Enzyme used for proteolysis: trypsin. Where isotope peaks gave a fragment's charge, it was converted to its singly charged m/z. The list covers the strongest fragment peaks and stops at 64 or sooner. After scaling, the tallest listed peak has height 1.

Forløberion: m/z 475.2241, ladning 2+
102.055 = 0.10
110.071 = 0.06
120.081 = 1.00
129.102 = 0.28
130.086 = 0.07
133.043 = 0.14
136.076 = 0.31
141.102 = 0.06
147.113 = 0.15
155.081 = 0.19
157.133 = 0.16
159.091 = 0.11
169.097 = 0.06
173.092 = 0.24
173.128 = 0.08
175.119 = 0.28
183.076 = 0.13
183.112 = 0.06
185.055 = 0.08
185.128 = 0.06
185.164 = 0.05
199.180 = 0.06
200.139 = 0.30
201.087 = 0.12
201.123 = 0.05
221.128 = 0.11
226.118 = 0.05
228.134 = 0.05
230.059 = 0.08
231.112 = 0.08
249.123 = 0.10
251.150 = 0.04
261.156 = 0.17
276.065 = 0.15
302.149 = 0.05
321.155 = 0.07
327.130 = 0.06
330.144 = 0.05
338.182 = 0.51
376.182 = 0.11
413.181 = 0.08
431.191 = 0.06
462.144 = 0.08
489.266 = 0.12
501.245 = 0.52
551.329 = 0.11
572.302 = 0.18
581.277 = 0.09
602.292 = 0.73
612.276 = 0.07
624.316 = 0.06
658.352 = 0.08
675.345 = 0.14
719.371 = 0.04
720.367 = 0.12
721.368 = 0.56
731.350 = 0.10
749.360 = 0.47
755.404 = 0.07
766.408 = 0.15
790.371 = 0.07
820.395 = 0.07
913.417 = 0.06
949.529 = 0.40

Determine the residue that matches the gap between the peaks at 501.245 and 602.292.
Taking the difference yields 101.047, in agreement with threonine (T), residue mass 101.048.

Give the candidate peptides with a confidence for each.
{"EAFTYYR": 0.99}

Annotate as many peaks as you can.
175.119 (y1 +R) | 338.182 (y2 +Y) | 501.245 (y3 +Y) | 602.292 (y4 +T) | 749.360 (y5 +F) | 820.395 (y6 +A) | 201.087 (b2 +EA) | 321.155 (y2-NH3) | 731.350 (y5-H2O) | 183.076 (b2-H2O) | 330.144 (b3-H2O) | 431.191 (b4-H2O) | 102.055 (a1) | 173.092 (a2) | 221.128 (int. FT-CO) | 231.112 (int. FT-H2O) | 249.123 (int. FT) | 120.081 (immonium F) | 136.076 (immonium Y)

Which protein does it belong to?
Photosystem I assembly protein Ycf3 (ycf3, Q3C1H7, Nicotiana sylvestris), residues 34 to 40.